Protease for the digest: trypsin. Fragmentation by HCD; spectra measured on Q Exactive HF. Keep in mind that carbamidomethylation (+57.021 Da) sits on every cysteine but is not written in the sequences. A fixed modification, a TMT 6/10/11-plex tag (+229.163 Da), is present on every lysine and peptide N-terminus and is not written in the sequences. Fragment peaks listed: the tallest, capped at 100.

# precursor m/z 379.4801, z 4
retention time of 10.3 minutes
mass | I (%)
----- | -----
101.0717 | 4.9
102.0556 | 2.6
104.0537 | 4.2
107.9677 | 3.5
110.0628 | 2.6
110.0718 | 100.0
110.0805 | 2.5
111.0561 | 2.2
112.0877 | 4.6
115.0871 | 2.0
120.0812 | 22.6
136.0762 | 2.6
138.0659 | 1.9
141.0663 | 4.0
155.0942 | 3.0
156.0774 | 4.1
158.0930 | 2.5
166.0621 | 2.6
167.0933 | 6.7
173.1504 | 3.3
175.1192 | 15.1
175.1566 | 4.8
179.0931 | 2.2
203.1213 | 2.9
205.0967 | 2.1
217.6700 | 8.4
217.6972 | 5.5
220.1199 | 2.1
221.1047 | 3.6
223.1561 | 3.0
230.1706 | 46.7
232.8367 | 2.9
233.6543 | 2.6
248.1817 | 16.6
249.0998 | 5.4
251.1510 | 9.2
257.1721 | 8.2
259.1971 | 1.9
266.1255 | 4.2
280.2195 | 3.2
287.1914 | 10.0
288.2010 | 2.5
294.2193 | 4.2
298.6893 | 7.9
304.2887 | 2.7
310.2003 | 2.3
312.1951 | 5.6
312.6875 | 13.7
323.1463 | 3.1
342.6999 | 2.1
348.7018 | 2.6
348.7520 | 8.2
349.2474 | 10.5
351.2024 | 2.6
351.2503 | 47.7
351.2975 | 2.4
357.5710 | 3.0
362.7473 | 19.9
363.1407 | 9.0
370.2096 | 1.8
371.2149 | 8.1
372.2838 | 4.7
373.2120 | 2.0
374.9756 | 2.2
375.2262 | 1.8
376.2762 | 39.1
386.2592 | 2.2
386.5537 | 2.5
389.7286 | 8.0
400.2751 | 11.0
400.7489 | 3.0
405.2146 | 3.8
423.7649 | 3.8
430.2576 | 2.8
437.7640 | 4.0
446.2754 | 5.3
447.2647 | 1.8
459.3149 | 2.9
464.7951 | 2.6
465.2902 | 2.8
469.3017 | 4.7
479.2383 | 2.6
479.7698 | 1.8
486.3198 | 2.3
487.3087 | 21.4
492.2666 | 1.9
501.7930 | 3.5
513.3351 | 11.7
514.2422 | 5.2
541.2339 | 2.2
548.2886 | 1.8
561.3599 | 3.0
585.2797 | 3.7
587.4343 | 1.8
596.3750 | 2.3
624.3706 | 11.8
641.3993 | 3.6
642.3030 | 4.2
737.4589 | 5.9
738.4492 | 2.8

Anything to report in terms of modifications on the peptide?
No.

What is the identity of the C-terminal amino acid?
Residue: lysine (K).

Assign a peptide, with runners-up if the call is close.
GLSHLHQHK (99%)

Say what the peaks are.
376.2762 = y(1), 513.3351 = y(2), 257.1721 = y(2)(2+), 641.3993 = y(3), 389.7286 = y(4)(2+), 446.2754 = y(5)(2+), 287.1914 = b(1), 400.2751 = b(2), 487.3087 = b(3), 624.3706 = b(4), 312.6875 = b(4)(2+), 737.4589 = b(5), 437.7640 = b(6)(2+), 501.7930 = b(7)(2+), 469.3017 = b(3)-H2O, 259.1971 = a(1), 372.2838 = a(2), 459.3149 = a(3), 596.3750 = a(4), 374.9756 = parent-H2O(4+), 375.2262 = parent-NH3(4+), 101.0717 = immonium Q, 110.0718 = immonium H, 230.1706 = tag ion

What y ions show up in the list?
y1, y2, y3, y4 and y5.

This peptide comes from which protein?
non-specific serine/threonine protein kinase (Tnik, A0A0G2K490), residues 140 to 148.

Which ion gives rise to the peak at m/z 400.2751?
The ion at m/z 400.2751 is b(2), corresponding to the first 2 residues (GL), charge 1+.